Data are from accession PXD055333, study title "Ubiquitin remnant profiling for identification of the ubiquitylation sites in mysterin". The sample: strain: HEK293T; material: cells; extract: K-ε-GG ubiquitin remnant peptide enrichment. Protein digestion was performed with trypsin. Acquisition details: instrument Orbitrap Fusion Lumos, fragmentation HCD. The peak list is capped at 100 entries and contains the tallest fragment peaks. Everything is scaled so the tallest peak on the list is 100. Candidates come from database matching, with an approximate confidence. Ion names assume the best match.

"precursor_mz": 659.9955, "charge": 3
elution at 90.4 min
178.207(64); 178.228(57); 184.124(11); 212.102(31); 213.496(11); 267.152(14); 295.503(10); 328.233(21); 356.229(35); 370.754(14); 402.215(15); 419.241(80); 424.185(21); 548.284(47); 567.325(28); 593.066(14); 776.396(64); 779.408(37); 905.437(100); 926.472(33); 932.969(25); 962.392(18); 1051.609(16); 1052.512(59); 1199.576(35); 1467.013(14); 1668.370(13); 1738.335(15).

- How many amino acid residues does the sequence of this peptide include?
  15 residues.

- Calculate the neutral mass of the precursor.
  1976.965 Da, found by subtracting 1.00728 from the m/z and multiplying the difference by 3.

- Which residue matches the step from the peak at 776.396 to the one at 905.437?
  Gap 129.041: glutamate (E), residue mass 129.043.

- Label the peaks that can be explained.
  419.241 [y3 +PFR], 548.284 [y4 +E], 776.396 [y6 +DL], 905.437 [y7 +E], 1052.512 [y8 +F], 1199.576 [y9 +F], 356.229 [b2 +K[+114.0429]I], 567.325 [b4 +PN], 779.408 [b6 +PD], 926.472 [b7 +F], 402.215 [y3-17], 328.233 [a2], 212.102 [int(PN)], 424.185 [int(FFE)]

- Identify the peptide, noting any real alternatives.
  K[+114.0429]IPNPDFFEDLEPFR
Reliability: 99%
Lower-ranked matches: n/a